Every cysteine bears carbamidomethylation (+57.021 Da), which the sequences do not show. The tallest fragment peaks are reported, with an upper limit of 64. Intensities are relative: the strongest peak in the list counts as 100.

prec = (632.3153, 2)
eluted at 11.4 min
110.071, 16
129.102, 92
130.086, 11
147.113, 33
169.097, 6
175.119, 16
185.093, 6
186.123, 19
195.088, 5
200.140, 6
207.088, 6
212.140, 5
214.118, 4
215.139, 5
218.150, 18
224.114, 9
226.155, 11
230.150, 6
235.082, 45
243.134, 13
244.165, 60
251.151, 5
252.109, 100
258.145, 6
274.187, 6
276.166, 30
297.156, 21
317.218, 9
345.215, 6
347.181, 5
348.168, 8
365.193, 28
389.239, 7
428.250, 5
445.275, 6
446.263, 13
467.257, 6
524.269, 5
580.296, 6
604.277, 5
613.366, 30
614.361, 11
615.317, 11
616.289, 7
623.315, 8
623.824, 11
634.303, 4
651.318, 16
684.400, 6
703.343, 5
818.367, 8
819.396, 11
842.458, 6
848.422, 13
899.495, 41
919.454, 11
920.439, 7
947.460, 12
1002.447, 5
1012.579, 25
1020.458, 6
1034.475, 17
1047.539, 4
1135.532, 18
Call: KTDAGMVDTTPK
Assignment confidence: secure, 99%
Calculated monoisotopic mass: 1262.6177 Da
Precursor mass error: -1.3 ppm
Cleavages seen: 10 of 11
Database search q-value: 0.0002
Observed mass: 1262.616 Da
What each peak is:
m/z 129.10: y1-H2O
m/z 130.09: y1-NH3
m/z 147.11: y1
m/z 212.14: b2-H2O
m/z 226.16: y2-H2O
m/z 230.15: b2
m/z 244.17: y2
m/z 345.22: y3
m/z 428.25: y4-H2O
m/z 446.26: y4
m/z 604.28: b6
m/z 623.32: parent-H2O++
m/z 703.34: b7
m/z 818.37: b8
m/z 848.42: y8
m/z 919.45: y9
m/z 1002.45: b10-H2O
m/z 1020.46: b10
m/z 1034.48: y10
m/z 1135.53: y11
Likely also present: NHLGGTAPAQVAK (2+), giving y2 218.15, b2 252.11, y3 317.22, b3 365.19, y4 445.28, y6 613.37, b7 651.32, y7 684.40, y10 899.50, y11 1012.58

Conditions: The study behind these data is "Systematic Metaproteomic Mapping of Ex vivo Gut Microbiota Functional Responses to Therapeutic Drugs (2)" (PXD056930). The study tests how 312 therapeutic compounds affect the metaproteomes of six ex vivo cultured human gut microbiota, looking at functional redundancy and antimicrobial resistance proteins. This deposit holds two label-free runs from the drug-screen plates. Recorded for this sample: organism: human gut metagenome; material: feces (ex vivo cultured gut microbiota). Proteolytic enzyme: trypsin. Fragment spectra were generated by HCD and measured on Orbitrap Exploris 480.